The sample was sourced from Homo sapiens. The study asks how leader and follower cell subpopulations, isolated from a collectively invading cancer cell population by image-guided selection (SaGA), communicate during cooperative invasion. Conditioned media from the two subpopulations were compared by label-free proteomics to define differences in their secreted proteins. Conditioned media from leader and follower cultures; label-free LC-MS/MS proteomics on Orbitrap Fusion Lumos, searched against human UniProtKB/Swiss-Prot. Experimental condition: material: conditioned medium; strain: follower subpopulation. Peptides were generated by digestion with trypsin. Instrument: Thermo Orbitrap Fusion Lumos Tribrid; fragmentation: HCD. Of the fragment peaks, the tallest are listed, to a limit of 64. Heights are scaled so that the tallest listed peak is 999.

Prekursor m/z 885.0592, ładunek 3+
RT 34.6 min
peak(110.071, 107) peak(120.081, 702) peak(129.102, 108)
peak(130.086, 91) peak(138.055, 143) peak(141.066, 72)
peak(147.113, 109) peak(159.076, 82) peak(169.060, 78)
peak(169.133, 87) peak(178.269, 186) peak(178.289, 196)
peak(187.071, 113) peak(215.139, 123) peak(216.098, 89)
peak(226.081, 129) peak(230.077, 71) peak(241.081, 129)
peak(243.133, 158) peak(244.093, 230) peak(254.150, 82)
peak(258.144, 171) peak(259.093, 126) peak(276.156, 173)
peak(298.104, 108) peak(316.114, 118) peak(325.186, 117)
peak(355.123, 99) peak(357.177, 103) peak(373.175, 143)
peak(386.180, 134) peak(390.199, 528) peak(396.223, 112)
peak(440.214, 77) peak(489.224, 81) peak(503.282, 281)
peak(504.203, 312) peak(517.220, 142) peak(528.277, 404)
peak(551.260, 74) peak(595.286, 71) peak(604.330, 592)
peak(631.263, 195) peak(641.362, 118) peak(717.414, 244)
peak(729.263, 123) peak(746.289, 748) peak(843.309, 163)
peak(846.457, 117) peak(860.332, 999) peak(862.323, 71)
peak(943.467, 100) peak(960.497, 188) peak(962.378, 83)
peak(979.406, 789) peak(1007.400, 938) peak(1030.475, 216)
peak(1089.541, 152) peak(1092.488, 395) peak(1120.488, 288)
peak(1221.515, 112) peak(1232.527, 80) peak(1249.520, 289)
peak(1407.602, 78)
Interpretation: RDNMNDNFLEGEEENELTLNEK 0.99
PTMs: none
Formula: C108H169N31O45S
Intensity explained: 81%
Observed mass: 2652.156 Da
Ion assignments:
peak(110.071, 107) [unknown] peak(120.081, 702) [F immonium] peak(129.102, 108) [y1-H2O]
peak(130.086, 91) [y1-NH3] peak(138.055, 143) [unknown] peak(141.066, 72) [unknown]
peak(147.113, 109) [y1] peak(159.076, 82) [internal-EG-CO] peak(169.060, 78) [internal-EG-H2O]
peak(169.133, 87) [unknown] peak(178.269, 186) [unknown] peak(178.289, 196) [unknown]
peak(187.071, 113) [internal-EG] peak(215.139, 123) [internal-LT] peak(216.098, 89) [internal-EN-CO]
peak(226.081, 129) [internal-EN-H2O] peak(230.077, 71) [internal-DN] peak(241.081, 129) [internal-EE-H2O]
peak(243.133, 158) [internal-LE] peak(244.093, 230) [internal-EN] peak(254.150, 82) [unknown]
peak(258.144, 171) [y2-H2O] peak(259.093, 126) [internal-EE] peak(276.156, 173) [y2]
peak(298.104, 108) [internal-EGE-H2O] peak(316.114, 118) [internal-EGE] peak(325.186, 117) [unknown]
peak(355.123, 99) [unknown] peak(357.177, 103) [internal-NEL] peak(373.175, 143) [y3-NH3]
peak(386.180, 134) [b3] peak(390.199, 528) [y3] peak(396.223, 112) [unknown]
peak(440.214, 77) [unknown] peak(489.224, 81) [a4] peak(503.282, 281) [y4]
peak(504.203, 312) [b8++] peak(517.220, 142) [b4] peak(528.277, 404) [unknown]
peak(551.260, 74) [unknown] peak(595.286, 71) [unknown] peak(604.330, 592) [y5]
peak(631.263, 195) [b5] peak(641.362, 118) [unknown] peak(717.414, 244) [y6]
peak(729.263, 123) [b6-NH3] peak(746.289, 748) [b6] peak(843.309, 163) [b7-NH3]
peak(846.457, 117) [y7] peak(860.332, 999) [b7] peak(862.323, 71) [unknown]
peak(943.467, 100) [y8-NH3] peak(960.497, 188) [y8] peak(962.378, 83) [unknown]
peak(979.406, 789) [a8] peak(1007.400, 938) [b8] peak(1030.475, 216) [unknown]
peak(1089.541, 152) [y9] peak(1092.488, 395) [a9] peak(1120.488, 288) [b9]
peak(1221.515, 112) [unknown] peak(1232.527, 80) [unknown] peak(1249.520, 289) [b10]
peak(1407.602, 78) [unknown]